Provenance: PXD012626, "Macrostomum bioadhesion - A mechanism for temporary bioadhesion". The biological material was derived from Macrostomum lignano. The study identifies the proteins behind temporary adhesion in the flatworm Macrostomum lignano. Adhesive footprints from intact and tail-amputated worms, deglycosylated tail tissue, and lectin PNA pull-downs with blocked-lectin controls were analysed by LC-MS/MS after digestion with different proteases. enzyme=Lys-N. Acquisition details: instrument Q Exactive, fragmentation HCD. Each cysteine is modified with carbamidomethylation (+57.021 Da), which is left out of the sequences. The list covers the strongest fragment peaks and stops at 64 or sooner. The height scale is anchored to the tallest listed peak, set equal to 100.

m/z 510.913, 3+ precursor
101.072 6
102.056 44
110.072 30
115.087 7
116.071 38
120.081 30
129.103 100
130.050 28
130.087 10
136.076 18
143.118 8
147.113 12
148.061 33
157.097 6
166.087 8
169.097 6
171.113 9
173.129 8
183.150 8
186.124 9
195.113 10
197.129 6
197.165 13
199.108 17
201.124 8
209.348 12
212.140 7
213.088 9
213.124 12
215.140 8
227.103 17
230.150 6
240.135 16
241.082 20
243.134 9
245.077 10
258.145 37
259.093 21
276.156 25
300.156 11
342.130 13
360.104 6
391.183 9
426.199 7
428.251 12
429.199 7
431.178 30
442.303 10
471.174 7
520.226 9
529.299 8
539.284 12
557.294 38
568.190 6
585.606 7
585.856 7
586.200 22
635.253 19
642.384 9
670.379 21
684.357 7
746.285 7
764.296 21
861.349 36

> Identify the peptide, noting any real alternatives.
KEGLELPEDEDEK
Est. probability: 0.99

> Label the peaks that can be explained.
147.113 = y1 | 276.156 = y2 | 391.183 = y3 | 520.226 = y4 | 635.253 = y5 | 764.296 = y6 | 861.349 = y7 | 431.178 = y7^2+ | 258.145 = b2 | 428.251 = b4 | 557.294 = b5 | 670.379 = b6 | 129.103 = y1-H2O | 130.087 = y1-NH3 | 746.285 = y6-H2O | 240.135 = b2-H2O | 539.284 = b5-H2O | 230.150 = a2 | 529.299 = a5 | 642.384 = a6 | 300.156 = EGL internal | 342.130 = PED internal | 360.104 = DED internal | 429.199 = EGLE internal | 471.174 = PEDE internal | 586.200 = PEDED internal | 102.056 = Imm-E

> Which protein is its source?
HATPase_c domain-containing protein (A0A1I8HGW6), residues 312 to 324 (not unique: other genes encoding it, 4).